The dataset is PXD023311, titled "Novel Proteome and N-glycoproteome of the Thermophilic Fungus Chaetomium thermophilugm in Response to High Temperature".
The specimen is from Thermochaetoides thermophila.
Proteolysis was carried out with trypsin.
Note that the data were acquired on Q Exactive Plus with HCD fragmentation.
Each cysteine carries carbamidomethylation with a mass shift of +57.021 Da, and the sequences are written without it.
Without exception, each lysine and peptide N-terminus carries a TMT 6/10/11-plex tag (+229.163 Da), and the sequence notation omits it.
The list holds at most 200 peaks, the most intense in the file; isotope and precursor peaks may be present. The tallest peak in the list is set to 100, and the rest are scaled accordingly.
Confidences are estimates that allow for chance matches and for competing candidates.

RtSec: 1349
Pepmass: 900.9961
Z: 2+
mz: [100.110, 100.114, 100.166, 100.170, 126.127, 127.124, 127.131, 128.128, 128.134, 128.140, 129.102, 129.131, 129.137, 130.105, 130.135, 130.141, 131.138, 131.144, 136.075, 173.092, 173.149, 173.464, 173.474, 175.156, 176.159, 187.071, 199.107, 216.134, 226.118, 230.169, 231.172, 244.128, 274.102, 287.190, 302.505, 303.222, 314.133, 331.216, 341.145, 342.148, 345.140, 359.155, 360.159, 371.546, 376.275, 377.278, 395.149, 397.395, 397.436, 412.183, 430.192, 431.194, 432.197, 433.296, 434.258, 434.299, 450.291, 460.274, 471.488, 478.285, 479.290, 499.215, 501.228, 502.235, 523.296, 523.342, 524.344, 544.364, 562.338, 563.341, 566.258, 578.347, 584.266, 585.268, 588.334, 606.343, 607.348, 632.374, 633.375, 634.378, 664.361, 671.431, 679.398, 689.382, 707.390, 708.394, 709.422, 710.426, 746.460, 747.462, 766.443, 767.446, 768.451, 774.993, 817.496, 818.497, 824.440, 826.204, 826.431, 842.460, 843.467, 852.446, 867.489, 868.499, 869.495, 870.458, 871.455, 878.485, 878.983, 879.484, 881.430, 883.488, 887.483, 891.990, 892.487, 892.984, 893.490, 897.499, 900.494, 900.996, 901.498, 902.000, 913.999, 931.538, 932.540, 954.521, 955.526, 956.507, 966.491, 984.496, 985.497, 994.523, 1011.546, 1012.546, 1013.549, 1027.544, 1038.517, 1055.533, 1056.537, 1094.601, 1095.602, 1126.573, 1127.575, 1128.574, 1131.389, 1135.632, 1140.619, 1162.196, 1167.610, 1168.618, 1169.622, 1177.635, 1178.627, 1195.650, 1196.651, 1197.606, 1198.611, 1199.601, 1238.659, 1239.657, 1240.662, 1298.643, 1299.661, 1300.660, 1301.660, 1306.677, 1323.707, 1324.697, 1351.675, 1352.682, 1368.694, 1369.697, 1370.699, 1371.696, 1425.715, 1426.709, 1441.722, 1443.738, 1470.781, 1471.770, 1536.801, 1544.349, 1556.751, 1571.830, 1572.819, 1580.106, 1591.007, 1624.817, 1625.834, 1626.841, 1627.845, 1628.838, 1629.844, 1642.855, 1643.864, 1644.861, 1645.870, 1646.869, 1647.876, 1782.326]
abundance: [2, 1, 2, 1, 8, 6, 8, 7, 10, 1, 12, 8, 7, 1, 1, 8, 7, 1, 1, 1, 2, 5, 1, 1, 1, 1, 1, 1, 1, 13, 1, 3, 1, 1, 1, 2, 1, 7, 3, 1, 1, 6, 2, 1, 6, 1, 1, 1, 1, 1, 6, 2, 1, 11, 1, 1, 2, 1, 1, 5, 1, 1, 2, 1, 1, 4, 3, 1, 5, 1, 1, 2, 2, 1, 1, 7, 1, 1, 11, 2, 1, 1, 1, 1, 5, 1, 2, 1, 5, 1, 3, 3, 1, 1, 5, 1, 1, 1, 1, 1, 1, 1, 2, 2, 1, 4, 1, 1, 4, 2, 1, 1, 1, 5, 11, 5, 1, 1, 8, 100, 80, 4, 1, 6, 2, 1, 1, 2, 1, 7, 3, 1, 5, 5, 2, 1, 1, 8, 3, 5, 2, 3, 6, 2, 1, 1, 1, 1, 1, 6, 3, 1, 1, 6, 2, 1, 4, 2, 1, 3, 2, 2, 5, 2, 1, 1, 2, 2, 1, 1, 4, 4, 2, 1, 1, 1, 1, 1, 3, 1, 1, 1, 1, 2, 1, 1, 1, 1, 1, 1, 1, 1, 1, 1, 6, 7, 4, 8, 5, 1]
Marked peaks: y1 = 376.275; y2 = 433.296; y3 = 562.338; y4 = 633.375; y5 = 746.460; y6 = 817.496; y7 = 931.538; y8 = 1094.601; y9 = 1195.650; y10 = 1323.707; y11 = 1470.781; b1 = 331.216; b2 = 478.285; b3 = 606.343; b4 = 707.390; b5 = 870.458; b6 = 984.496; b7 = 1055.533; b8 = 1168.618; b9 = 1239.657; b10 = 1368.694; b11 = 1425.715; y9-H2O = 1177.635; y9-NH3 = 1178.627; y10-NH3 = 1306.677; b2-H2O = 460.274; b3-H2O = 588.334; b4-H2O = 689.382; b5-H2O = 852.446; b6-H2O = 966.491; b10-NH3 = 1351.675; a1 = 303.222; a2 = 450.291; a3 = 578.347; a4 = 679.398; a5 = 842.460; a6 = 956.507; a7 = 1027.544; a8 = 1140.619; parent-H2O(2+) = 891.990; parent-NH3(2+) = 892.487; parent(2+) = 900.996; internal EG = 187.071; immonium Y = 136.075; whole tag = 230.169; reporter = 126.127; reporter = 127.124; reporter = 127.131; reporter = 128.128; reporter = 128.134; reporter = 128.140; reporter = 129.131; reporter = 129.137; reporter = 130.135; reporter = 130.141; reporter = 131.138; reporter = 131.144; whole tag 13C = 231.172; y1 13C = 377.278; y2 13C = 434.299; b2 13C = 479.290; y3 13C = 563.341; b3 13C = 607.348; y4 13C = 634.378; b4 13C = 708.394; y5 13C = 747.462; y6 13C = 818.497; a5 13C = 843.467; b5 13C = 871.455; parent-NH3(2+) 13C = 892.984; parent-NH3(2+) 13C2 = 893.490; parent(2+) 13C = 901.498; parent(2+) 13C2 = 902.000; y7 13C = 932.540; b6 13C = 985.497; b7 13C = 1056.537; y8 13C = 1095.602; b8 13C = 1169.622; y9 13C = 1196.651; b9 13C = 1240.662; b10-NH3 13C = 1352.682; b10 13C = 1369.697; b10 13C2 = 1370.699; b10 13C3 = 1371.696; b11 13C = 1426.709
Sequence: TFQTYNAIAEGK
Match confidence: 99%
Formula: C76[13C]8H131N17[15N]2O24
Theoretical neutral mass: 1799.9823 Da
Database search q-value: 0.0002
Taxon: Chaetomium thermophilum
Observed mass: 1799.978 Da